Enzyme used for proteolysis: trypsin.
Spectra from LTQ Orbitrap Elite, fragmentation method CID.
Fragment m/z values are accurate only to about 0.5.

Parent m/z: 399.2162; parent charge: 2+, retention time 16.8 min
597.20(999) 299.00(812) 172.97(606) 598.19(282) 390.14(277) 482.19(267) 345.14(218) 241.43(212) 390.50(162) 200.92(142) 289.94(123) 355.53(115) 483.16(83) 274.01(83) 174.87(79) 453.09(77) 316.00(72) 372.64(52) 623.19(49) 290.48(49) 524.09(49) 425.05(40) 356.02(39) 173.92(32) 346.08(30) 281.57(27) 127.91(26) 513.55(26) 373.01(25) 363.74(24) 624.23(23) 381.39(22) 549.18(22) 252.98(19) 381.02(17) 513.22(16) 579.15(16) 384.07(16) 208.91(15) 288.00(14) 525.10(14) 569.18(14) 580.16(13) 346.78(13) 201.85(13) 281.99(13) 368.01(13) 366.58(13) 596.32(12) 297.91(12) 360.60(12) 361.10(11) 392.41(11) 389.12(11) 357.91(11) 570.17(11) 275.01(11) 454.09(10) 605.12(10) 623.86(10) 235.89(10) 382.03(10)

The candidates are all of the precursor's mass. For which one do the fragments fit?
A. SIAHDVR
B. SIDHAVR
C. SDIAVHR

B = SIDHAVR. Series b and y, matched ions: 9 for A, 13 for B and 7 for C.

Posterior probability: 0.99
Labelled peaks:
174.87  y1
274.01  y2
345.14  y3
482.19  y4
241.43  y4²⁺
597.20  y5
299.00  y5²⁺
355.53  y6²⁺
200.92  b2
316.00  b3
453.09  b4
524.09  b5
623.19  b6
172.97  a2
425.05  a4
390.14  p-H2O²⁺
454.09  b4 isotope
483.16  y4 isotope
525.10  b5 isotope
598.19  y5 isotope